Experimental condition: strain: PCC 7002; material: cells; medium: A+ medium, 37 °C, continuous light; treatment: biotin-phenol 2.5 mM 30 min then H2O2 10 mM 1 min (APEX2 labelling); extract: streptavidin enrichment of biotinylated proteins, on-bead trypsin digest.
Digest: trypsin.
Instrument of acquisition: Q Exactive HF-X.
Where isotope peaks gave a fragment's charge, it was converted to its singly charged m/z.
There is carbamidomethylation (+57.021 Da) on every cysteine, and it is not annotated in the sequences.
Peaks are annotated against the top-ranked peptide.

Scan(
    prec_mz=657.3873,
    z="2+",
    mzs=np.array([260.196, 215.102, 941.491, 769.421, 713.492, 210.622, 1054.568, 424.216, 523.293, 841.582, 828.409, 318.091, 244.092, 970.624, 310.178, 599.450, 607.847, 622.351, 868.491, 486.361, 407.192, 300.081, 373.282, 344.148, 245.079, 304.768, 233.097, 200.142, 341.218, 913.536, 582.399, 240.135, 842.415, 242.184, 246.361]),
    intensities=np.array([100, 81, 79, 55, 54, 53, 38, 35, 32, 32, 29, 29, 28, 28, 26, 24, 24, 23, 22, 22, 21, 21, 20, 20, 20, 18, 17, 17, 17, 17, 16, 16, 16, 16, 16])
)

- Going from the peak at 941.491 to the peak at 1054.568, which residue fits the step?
  A residue mass of 113.084, that of leucine or isoleucine (L/I), matches the observed gap of 113.077.

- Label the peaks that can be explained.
  215.102 b(2)
242.184 y(2)-H2O
260.196 y(2)
341.218 int. NLL
344.148 b(3)
373.282 y(3)
486.361 y(4)
599.450 y(5)
607.847 y(10)²⁺
713.492 y(6)
828.409 b(7)
841.582 y(7)
941.491 b(8)
970.624 y(8)
1054.568 b(9)

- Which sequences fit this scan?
  VDEEKNLLLIK
P(correct): 99%

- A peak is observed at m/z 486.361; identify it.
  m/z 486.361: y(4), the last 4 residues (LLIK), charge 1+.